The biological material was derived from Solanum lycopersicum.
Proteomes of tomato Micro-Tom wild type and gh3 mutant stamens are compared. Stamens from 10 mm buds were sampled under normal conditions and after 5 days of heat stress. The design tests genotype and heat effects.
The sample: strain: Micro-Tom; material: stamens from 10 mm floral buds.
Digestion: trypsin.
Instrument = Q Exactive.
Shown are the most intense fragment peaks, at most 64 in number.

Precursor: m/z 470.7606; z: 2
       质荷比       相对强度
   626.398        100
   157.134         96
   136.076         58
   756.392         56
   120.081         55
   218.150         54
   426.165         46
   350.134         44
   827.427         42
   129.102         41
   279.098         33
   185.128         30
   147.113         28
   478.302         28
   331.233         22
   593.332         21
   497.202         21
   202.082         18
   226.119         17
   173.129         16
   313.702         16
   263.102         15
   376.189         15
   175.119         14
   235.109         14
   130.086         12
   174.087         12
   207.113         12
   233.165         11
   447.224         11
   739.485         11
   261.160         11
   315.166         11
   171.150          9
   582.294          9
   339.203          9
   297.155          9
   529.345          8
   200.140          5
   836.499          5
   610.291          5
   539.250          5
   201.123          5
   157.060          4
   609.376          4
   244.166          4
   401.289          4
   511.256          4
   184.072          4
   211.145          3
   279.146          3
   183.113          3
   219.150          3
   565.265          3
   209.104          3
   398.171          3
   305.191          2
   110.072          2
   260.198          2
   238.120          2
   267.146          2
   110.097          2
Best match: LAYDFIAK
Certainty: very strong, 99%
Modifications: none
Formula: C46H69N9O12
Calculated mass: 939.5066 Da
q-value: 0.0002
Organism: Solanum lycopersicum
Measured neutral mass: 939.507 Da
Order not fixed by the main ion series: none
Identified fragments: immonium F = 120.081 | y1-H2O = 129.102 | y1-NH3 = 130.086 | immonium Y = 136.076 | y1 = 147.113 | a2 = 157.134 | b2 = 185.128 | y2-H2O = 200.140 | y2-NH3 = 201.123 | int. AY-CO = 207.113 | y2 = 218.150 | int. FI-CO = 233.165 | int. AY = 235.109 | int. FI = 261.160 | int. DF = 263.102 | int. YD = 279.098 | y3 = 331.233 | int. AYD = 350.134 | int. DFI = 376.189 | int. YDF = 426.165 | int. DFIA = 447.224 | y4 = 478.302 | int. AYDF = 497.202 | int. YDFI = 539.250 | a5 = 582.294 | y5 = 593.332 | b5 = 610.291 | y6 = 756.392 | y7 = 827.427
Probably co-isolated: NSLPQLLR, 2+, precursor 470.78. Ions: y1 = 175.119 | b2 = 202.082 | b3 = 315.166 | y3 = 401.289 | y4 = 529.345 | y5 = 626.398 | y6 = 739.485